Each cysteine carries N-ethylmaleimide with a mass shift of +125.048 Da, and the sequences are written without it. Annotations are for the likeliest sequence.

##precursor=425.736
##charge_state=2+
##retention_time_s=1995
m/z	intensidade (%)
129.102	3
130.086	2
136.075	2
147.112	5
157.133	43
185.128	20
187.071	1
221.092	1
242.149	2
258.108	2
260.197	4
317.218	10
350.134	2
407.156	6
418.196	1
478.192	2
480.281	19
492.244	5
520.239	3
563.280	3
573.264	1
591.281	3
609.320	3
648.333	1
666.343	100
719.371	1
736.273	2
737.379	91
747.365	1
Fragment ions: {"y1-H2O": 129.102, "y1-NH3": 130.086, "imm(Y)": 136.075, "y1": 147.112, "a2": 157.133, "b2": 185.128, "internal GE": 187.071, "internal YG": 221.092, "b3": 242.149, "internal AGE": 258.108, "y2": 260.197, "y3": 317.218, "internal GEY": 350.134, "internal GEYG": 407.156, "y4": 480.281, "a6": 563.280, "b6-H2O": 573.264, "b6": 591.281, "y5": 609.320, "y6-H2O": 648.333, "y6": 666.343, "y7-H2O": 719.371, "y7": 737.379}
Proposed peptide: LAGEYGLK
Estimated confidence: 0.99
Modifications: none
Formula: C39H63N9O12
Monoisotopic mass: 849.4596 Da
Intensity explained: 96%
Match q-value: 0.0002

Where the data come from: Organisms in this study: Yarrowia lipolytica and Rhodotorula toruloides. Recorded for this sample: strain: IFO0880; material: cells; method: label-free data-dependent acquisition, Orbitrap Fusion Lumos. Peptides were produced with trypsin as the protease. The method of fragmentation was HCD.